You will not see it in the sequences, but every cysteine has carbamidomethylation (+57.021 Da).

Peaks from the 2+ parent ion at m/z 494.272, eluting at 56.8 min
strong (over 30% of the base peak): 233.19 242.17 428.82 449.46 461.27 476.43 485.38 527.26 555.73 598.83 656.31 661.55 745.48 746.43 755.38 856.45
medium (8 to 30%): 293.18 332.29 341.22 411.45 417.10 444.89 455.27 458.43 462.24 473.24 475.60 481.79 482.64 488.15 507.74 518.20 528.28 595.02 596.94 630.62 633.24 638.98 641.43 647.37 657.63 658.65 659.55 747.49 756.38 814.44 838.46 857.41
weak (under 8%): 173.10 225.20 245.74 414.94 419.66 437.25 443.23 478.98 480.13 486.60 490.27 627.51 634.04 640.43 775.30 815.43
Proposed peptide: IVQGEEVTL
Confidence in the match: strong
Not ruled out: IQVGEEVTL - very weak
Two adjacent residues could be the other way round.
Theoretical neutral mass: 986.5284 Da; Intensity explained: 41%; Cleavages seen: 6 of 8; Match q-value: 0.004; Protein: Collagen alpha-1(XV) chain (COL15A1, P39059); Position in protein: 167-175; Specificity: one end was not made by the enzyme; Stretches of unproven order: I1-V2, G4-E5
Interpreted peaks (first sequence):
y2 233.19
y3 332.29
y4 461.27
y6 647.37
y7 775.30
b3 341.22
b5 527.26
b6 656.31
b7 755.38
b8 856.45
y4-H2O 443.23
b8-H2O 838.46
prec-H2O²⁺ 485.38
y4+i 462.24
b5+i 528.28
b7+i 756.38

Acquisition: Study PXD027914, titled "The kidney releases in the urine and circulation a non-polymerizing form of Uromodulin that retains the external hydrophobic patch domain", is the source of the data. Species of origin: Homo sapiens. Conditions of this sample: method: Orbitrap Fusion Lumos, chymotrypsin digest, CID. Protein cleavage by chymotrypsin. Fragmentation was carried out by CID. Fragment tolerance: 0.5 m/z.